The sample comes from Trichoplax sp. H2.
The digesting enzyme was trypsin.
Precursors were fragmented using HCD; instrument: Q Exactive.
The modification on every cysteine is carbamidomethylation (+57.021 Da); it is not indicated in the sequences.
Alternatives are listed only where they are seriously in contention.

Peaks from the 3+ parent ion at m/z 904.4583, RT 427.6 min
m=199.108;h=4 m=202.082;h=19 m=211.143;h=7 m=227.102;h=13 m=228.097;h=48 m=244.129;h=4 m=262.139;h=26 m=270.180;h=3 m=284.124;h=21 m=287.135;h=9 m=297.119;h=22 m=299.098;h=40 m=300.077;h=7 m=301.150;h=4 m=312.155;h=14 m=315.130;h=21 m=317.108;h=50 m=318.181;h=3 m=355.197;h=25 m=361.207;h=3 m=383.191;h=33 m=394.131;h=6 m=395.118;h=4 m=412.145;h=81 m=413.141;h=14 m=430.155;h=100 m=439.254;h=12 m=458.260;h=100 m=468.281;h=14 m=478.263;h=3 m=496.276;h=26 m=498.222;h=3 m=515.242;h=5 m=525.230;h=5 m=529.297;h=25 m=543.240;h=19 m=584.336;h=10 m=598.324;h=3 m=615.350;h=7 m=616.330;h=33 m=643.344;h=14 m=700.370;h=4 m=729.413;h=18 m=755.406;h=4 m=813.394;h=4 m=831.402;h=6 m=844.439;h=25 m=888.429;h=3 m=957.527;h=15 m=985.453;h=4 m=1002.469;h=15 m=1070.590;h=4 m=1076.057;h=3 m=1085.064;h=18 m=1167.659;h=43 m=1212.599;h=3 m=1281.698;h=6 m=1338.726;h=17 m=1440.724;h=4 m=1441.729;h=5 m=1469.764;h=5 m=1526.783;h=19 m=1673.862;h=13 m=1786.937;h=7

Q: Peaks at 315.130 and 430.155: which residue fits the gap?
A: The observed gap, 115.025, agrees with the residue mass of aspartate (D), 115.027.

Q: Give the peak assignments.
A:
ion	m/z
y2	262.139
y3	361.207
y4	458.260
y5	529.297
y6	616.330
y7	729.413
y8	844.439
y9	957.527
y11	1167.659
y11^2+	584.336
y12	1281.698
y13	1338.726
y14	1469.764
y15	1526.783
y16	1673.862
y17	1786.937
y21^2+	1085.064
b2	228.097
b3	315.130
b4	430.155
b5	543.240
y2-H2O	244.129
y6-H2O	598.324
y21-H2O^2+	1076.057
b3-H2O	297.119
b4-H2O	412.145
b5-H2O	525.230
a3	287.135
a5	515.242
internal PE-CO	199.108
internal NS	202.082
internal IP	211.143
internal PE	227.102
internal GVL	270.180
internal PEG	284.124
internal NSD-H2O	299.098
internal PVD	312.155
internal NSD	317.108
internal LFG	318.181
internal SAPV	355.197
internal PEGV	383.191
internal PLLD	439.254
internal PEGVL	496.276
internal PEGVLF	643.344

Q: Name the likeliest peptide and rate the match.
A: [Acetyl]-ANSDIPEGVLFGMGNPLLDISAPVDK
Chance of being right: 0.99

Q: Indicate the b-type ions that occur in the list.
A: b2, b3, b4 and b5.

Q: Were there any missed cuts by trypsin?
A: Zero.